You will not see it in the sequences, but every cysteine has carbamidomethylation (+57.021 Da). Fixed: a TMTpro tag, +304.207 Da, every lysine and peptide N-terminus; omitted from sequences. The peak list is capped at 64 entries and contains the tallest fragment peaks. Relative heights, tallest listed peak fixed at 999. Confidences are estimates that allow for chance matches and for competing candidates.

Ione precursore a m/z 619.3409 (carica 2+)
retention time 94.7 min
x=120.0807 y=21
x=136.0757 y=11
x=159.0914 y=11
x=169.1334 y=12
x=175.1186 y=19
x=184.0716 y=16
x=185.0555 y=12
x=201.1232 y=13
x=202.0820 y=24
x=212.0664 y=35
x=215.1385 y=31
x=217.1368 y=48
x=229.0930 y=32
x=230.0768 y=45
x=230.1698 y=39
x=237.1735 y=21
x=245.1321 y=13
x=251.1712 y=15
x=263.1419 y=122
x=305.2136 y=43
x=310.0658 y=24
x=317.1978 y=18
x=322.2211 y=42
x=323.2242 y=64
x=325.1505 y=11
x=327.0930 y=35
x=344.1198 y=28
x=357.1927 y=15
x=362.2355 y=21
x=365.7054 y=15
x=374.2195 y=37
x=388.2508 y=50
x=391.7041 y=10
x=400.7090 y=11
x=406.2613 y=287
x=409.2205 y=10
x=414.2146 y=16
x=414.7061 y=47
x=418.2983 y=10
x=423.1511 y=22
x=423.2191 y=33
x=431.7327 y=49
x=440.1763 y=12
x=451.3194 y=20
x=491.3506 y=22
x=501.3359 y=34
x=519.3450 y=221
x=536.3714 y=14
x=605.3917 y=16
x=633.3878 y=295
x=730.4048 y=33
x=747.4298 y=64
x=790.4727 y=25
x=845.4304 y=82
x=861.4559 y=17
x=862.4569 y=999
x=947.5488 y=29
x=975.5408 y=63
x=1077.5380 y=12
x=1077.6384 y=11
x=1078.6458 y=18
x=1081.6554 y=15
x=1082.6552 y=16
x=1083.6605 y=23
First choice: TLNNDIML (0.99)
Chemical formula: C47[13C]7H93N11[15N]2O17S
Monoisotopic mass: 1236.6709 Da
Explained intensity: 70%
Neutral mass: 1236.667 Da
Specificity: one end was not made by the enzyme
Residues the ladder does not order: M7-L8
Ions assigned:
x=120.0807 y=21 "none"
x=136.0757 y=11 "none"
x=159.0914 y=11 "none"
x=169.1334 y=12 "none"
x=175.1186 y=19 "none"
x=184.0716 y=16 "none"
x=185.0555 y=12 "none"
x=201.1232 y=13 "none"
x=202.0820 y=24 "internal ND-CO"
x=212.0664 y=35 "none"
x=215.1385 y=31 "none"
x=217.1368 y=48 "none"
x=229.0930 y=32 "internal NN"
x=230.0768 y=45 "internal ND"
x=230.1698 y=39 "none"
x=237.1735 y=21 "none"
x=245.1321 y=13 "y2-H2O"
x=251.1712 y=15 "none"
x=263.1419 y=122 "y2"
x=305.2136 y=43 "whole tag"
x=310.0658 y=24 "none"
x=317.1978 y=18 "none"
x=322.2211 y=42 "none"
x=323.2242 y=64 "none"
x=325.1505 y=11 "none"
x=327.0930 y=35 "none"
x=344.1198 y=28 "internal NND"
x=357.1927 y=15 "none"
x=362.2355 y=21 "none"
x=365.7054 y=15 "none"
x=374.2195 y=37 "none"
x=388.2508 y=50 "none"
x=391.7041 y=10 "none"
x=400.7090 y=11 "none"
x=406.2613 y=287 "b1"
x=409.2205 y=10 "none"
x=414.2146 y=16 "none"
x=414.7061 y=47 "none"
x=418.2983 y=10 "none"
x=423.1511 y=22 "none"
x=423.2191 y=33 "none"
x=431.7327 y=49 "none"
x=440.1763 y=12 "none"
x=451.3194 y=20 "none"
x=491.3506 y=22 "a2"
x=501.3359 y=34 "b2-H2O"
x=519.3450 y=221 "b2"
x=536.3714 y=14 "none"
x=605.3917 y=16 "a3"
x=633.3878 y=295 "b3"
x=730.4048 y=33 "b4-NH3"
x=747.4298 y=64 "b4"
x=790.4727 y=25 "none"
x=845.4304 y=82 "b5-NH3"
x=861.4559 y=17 "none"
x=862.4569 y=999 "b5"
x=947.5488 y=29 "a6"
x=975.5408 y=63 "b6"
x=1077.5380 y=12 "none"
x=1077.6384 y=11 "none"
x=1078.6458 y=18 "none"
x=1081.6554 y=15 "none"
x=1082.6552 y=16 "none"
x=1083.6605 y=23 "none"

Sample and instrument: The specimen is from Homo sapiens. Digestion: trypsin. Fragment spectra were generated by HCD and measured on Orbitrap Exploris 480.